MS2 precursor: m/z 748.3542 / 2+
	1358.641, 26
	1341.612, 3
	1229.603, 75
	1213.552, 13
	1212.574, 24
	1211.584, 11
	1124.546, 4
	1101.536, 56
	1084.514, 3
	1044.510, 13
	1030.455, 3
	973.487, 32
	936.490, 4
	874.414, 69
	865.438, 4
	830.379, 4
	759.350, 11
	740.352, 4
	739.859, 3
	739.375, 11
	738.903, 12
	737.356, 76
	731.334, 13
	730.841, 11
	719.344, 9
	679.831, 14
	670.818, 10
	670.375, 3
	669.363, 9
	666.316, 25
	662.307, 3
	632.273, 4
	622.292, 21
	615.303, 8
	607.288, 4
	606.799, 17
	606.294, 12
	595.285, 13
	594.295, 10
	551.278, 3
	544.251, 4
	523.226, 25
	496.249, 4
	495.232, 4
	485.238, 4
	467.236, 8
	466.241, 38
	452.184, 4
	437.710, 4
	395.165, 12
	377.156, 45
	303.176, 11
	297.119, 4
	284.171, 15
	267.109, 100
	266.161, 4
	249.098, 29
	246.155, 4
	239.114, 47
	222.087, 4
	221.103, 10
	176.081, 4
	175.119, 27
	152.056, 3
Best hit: HEQGAVHAAEGYAR
Certainty: 99%
Molecular formula: C63H94N22O21 | Explained intensity: 84% | Bonds covered: 13 of 13 | Organism: Ruegeria pomeroyi | Order taken from the database: none
Peak identities:
y1 +R 175.119
y2 +A 246.155
y4 +GY 466.241
y5 +E 595.285
y6 +A 666.316
y7 +A 737.356
y8 +H 874.414
y8 2+ 437.710
y9 +V 973.487
y10 +A 1044.510
y11 +G 1101.536
y11 2+ 551.278
y12 +Q 1229.603
y12 2+ 615.303
y13 +E 1358.641
y13 2+ 679.831
b2 +HE 267.109
b3 +Q 395.165
b4 +G 452.184
b5 +A 523.226
b6 +V 622.292
b7 +H 759.350
b8 +A 830.379
b10 +AE 1030.455
b11 2+ +G 544.251
y7-H2O 719.344
y11-NH3 1084.514
y12-H2O 1211.584
y12-NH3 1212.574
y12-H2O 2+ 606.294
y12-NH3 2+ 606.799
y13-NH3 1341.612
y13-H2O 2+ 670.818
b2-H2O 249.098
b3-H2O 377.156
a2 239.114
a5 495.232
a6 594.295

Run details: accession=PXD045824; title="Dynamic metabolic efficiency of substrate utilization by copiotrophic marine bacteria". The study covers Alteromonas macleodii and Ruegeria pomeroyi DSS-3. Sample details: strain: DSS-3; material: cells; medium: acetate. Cleaved with trypsin. These spectra were measured on Orbitrap Fusion.